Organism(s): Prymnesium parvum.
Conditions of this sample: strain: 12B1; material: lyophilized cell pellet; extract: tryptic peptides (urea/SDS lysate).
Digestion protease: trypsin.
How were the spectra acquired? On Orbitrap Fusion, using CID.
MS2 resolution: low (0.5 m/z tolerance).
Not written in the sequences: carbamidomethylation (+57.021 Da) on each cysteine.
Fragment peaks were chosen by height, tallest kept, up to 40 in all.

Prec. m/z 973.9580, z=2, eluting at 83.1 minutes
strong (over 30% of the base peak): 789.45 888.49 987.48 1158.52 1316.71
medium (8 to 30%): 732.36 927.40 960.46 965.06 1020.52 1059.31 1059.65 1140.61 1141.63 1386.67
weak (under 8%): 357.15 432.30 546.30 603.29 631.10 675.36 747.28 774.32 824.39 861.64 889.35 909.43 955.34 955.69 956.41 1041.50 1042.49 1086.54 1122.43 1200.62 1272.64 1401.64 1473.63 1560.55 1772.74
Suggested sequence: ADLSSSGENVVVGGENAWR
Estimated confidence: firm
Chemical formula: C81H127N25O31
Theoretical neutral mass: 1945.9130 Da
Mass error: -5.9 ppm
Protein: Uncharacterized protein (AB1Y20_007039, A0AB34J015)
Species: Prymnesium parvum
Order not fixed by the main ion series: A1-L3, G7-E8, A17-W18
Explained peaks:
432.30: y3
546.30: y4
675.36: y5
732.36: y6
747.28: b8
789.45: y7
824.39: y16++
888.49: y8
889.35: y8 isotope
960.46: b10
965.06: p-H2O++
987.48: y9
1041.50: b11-H2O
1059.31: b11
1086.54: y10
1140.61: b12-H2O
1141.63: b12-NH3
1158.52: b12
1200.62: y11
1272.64: b14
1386.67: y13
1401.64: b15
1473.63: y14
1772.74: b18